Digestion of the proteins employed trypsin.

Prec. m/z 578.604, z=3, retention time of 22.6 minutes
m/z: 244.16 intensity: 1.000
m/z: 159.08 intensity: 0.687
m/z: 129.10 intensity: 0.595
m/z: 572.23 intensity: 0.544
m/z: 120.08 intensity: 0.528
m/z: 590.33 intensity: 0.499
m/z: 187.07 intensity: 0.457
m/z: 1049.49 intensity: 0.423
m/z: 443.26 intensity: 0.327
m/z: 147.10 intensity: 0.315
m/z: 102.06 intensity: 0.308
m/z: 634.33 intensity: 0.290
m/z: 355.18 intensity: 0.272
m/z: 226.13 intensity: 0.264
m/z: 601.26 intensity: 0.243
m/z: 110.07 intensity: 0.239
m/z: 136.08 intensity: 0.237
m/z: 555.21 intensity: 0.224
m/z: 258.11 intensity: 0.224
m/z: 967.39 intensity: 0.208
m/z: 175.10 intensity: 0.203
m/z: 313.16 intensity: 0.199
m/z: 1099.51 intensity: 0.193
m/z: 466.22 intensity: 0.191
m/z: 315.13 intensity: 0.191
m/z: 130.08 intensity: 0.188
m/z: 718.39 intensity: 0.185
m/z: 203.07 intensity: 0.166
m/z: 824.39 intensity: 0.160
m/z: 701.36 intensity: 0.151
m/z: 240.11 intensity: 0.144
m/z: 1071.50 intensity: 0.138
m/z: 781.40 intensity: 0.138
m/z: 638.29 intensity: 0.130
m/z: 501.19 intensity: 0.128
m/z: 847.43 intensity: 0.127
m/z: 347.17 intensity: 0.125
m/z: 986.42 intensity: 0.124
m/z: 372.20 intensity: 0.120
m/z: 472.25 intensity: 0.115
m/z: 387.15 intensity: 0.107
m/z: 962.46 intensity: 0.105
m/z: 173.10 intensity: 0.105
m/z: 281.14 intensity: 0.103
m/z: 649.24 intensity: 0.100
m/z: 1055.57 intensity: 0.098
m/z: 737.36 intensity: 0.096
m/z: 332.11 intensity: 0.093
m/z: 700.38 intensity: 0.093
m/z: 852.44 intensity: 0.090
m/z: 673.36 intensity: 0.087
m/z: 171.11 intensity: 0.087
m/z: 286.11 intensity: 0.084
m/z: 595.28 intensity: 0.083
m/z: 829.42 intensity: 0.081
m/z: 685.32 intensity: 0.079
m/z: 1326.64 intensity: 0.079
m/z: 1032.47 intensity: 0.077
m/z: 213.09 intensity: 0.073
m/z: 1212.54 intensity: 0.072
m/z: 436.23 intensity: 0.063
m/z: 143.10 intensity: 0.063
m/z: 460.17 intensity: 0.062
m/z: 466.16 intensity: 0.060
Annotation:
443.26	y4
590.33	y5 +F
718.39	y6 +Q
847.43	y7 +E
962.46	y8 +D
1049.49	y9 +S
187.07	b2 +DA
258.11	b3 +A
387.15	b4 +E
501.19	b5 +N
572.23	b6 +A
685.32	b7 +I
701.36	y6-NH3
829.42	y7-H2O
1032.47	y9-NH3
555.21	b6-NH3
315.13	AEN internal
347.17	QFA internal
460.17	SDEQ internal
102.06	imm(E)
120.08	imm(F)
Peptide matches:
* DAAENAISDEQFAQPK	0.99
PTMs: none
Formula: C73H112N20O29
Calculated monoisotopic mass: 1732.7904 Da
Intensity explained: 38%
Cleavages seen: 11 of 15
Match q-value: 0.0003